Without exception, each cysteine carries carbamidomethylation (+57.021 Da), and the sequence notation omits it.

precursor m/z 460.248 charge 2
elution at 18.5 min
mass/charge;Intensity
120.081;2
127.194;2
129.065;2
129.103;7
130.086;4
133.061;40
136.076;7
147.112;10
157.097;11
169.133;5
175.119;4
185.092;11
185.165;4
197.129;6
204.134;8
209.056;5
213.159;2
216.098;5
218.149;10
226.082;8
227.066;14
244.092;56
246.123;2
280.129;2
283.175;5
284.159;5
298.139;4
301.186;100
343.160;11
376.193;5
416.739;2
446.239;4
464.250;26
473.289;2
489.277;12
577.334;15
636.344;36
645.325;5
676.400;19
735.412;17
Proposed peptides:
1. DQVIYPGK | very high
Modifications: none; Elemental formula: C42H66N10O13; Calculated monoisotopic mass: 918.4811 Da; Backbone bonds with an ion: 6 of 7; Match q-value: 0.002; Taxon: Stylophora pistillata; Order not fixed by the main ion series: D1-Q2
Fragment ions:
y(1) 147.112
y(2) 204.134
y(3) 301.186
y(4) 464.250
y(5) 577.334
y(6) 676.400
b(2) 244.092
b(3) 343.160
y(1)-H2O 129.103
y(1)-NH3 130.086
y(3)-H2O 283.175
y(3)-NH3 284.159
y(4)-H2O 446.239
b(2)-H2O 226.082
b(2)-NH3 227.066
a(2) 216.098
internal-VI-CO 185.165
internal-VI 213.159
imm. Y 136.076
Further peaks fit a co-eluting peptide: SPVFINSR, 2+, precursor 460.25. Ions: y(1) 175.119, b(2) 185.092, y(3) 376.193, y(4) 489.277, y(5) 636.344, y(6) 735.412

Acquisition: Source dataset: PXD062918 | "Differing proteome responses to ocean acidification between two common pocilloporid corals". Taxon: Stylophora pistillata. Sample details: material: whole body tissue; treatment: seawater pCO2 ~480 ppm (control); time: 62 days; medium: seawater at 28 C; method: Q Exactive HF, label-free. The proteins underwent trypsin digestion. MS2 fragmentation method: HCD.